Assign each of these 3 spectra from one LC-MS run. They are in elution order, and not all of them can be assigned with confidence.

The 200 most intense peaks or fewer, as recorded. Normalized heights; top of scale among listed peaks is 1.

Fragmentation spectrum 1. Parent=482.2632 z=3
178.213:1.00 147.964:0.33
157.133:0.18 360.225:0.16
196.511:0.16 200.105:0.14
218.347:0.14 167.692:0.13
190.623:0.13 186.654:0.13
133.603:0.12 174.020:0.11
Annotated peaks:
  360.225 y4
  200.105 b2 +AQ
Candidate sequences: {"AQNK(gg)ETSVLAAAK": "low, 60%"}

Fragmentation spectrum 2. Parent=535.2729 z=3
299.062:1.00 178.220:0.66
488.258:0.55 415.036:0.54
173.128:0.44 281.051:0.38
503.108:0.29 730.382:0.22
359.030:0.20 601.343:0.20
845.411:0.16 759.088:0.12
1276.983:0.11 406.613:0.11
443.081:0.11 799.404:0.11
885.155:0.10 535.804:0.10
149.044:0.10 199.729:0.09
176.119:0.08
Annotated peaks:
  488.258 y4
  601.343 y5 +I
  730.382 y6 +E
  845.411 y7 +D
  173.128 a2
Candidate sequences: {"SLK(gg)STQDEINQAR": "high, 90%"}
Modified residues: a diglycine remnant of ubiquitin on K3
Residues whose order the peaks leave open: S1-Q6, N10-R13

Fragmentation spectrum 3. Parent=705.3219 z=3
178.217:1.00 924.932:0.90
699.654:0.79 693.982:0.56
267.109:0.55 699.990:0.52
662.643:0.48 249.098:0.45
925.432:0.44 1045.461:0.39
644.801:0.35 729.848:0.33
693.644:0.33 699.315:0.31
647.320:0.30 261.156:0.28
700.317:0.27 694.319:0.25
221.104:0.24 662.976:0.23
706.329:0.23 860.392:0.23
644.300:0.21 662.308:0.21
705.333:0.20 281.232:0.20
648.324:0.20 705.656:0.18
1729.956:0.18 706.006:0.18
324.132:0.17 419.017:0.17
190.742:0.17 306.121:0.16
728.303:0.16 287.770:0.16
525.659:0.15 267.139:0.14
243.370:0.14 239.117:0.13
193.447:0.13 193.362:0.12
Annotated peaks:
  261.156 y3 +GGK
  647.320 y6 +WAE
  1045.461 y9 +C(cam)TH
  644.300 y10^2 +K(gg)
  860.392 y14^2
  662.308 y17^3 +HGA
  267.109 b2 +EH
  324.132 b3 +G
  728.303 b7
  249.098 b2-H2O
  306.121 b3-H2O
  239.117 a2
  699.315 precursor-H2O^3
  699.654 precursor-NH3^3
  648.324 y6 M+1
  662.643 y17^3 M+1
  662.976 y17^3 M+2
  699.990 precursor-NH3^3 M+1
Candidate sequences: {"EHGAFDAVK(gg)C(cam)THWAEGGK": "high, 90%"}
Modified residues: a diglycine remnant of ubiquitin on K9 and carbamidomethylation on C10
Residues whose order the peaks leave open: F5-A7, C10-H12, W13-E15, G16-K18

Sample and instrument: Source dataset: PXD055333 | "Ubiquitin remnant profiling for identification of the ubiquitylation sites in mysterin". Sampled organism(s): Homo sapiens. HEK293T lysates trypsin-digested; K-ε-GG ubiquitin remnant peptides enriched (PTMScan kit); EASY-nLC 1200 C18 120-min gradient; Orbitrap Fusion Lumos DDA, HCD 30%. The sample: strain: HEK293T; material: cells; extract: K-ε-GG ubiquitin remnant peptide enrichment. Proteolysis was carried out with trypsin. Fragmentation by HCD; spectra measured on Orbitrap Fusion Lumos.